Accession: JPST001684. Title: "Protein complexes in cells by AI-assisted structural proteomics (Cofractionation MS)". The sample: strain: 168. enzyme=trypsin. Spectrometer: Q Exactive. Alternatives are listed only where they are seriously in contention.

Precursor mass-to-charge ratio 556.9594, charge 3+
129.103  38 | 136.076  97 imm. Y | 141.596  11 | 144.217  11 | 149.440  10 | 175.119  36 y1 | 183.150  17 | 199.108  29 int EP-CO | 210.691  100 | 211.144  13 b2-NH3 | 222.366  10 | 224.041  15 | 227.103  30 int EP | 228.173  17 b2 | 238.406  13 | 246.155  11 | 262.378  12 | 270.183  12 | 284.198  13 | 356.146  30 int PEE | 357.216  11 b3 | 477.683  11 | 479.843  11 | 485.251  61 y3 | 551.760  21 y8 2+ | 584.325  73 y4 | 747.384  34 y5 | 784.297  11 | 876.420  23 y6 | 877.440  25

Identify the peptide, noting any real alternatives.
VKEPLPEEYVYFR
Confidence: confident